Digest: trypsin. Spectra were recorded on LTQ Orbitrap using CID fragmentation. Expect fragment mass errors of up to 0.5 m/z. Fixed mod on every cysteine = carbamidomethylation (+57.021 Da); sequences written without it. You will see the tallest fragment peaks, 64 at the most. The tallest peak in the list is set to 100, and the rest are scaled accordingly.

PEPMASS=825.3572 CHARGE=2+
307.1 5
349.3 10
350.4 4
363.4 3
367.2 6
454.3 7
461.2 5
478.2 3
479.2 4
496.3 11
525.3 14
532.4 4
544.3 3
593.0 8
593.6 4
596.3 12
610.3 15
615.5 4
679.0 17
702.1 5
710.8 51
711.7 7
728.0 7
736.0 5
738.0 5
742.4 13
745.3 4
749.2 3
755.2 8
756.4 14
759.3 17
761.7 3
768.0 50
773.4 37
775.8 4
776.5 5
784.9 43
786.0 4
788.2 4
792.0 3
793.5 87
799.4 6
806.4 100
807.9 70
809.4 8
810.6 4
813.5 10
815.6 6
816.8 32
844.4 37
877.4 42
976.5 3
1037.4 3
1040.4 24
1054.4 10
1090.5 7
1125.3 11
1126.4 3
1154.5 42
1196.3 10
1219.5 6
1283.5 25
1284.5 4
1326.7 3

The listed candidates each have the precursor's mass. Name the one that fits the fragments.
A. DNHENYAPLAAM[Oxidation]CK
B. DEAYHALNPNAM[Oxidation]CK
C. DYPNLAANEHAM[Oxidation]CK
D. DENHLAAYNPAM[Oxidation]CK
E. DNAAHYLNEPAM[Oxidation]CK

Choose A, DNHENYAPLAAM[Oxidation]CK. The matched b and y ions number 19 for A, 8 for B, 8 for C, 9 for D and 8 for E.

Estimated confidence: 99%
Assignments: y2 = 307.1; y3 = 454.3; y4 = 525.3; y5 = 596.3; y7 = 806.4; y8 = 877.4; y9 = 1040.4; y10 = 1154.5; y11 = 1283.5; y12++ = 710.8; y13++ = 768.0; b3 = 367.2; b4 = 496.3; b5 = 610.3; b6 = 773.4; b7 = 844.4; b9 = 1054.4; b10 = 1125.3; b11 = 1196.3; b3-H2O = 349.3; b4-H2O = 478.2; b4-NH3 = 479.2; b6-H2O = 755.2; b6-NH3 = 756.4; b9-NH3 = 1037.4; a6 = 745.3; prec-H2O++ = 816.8; b10 isotope = 1126.4; y11 isotope = 1284.5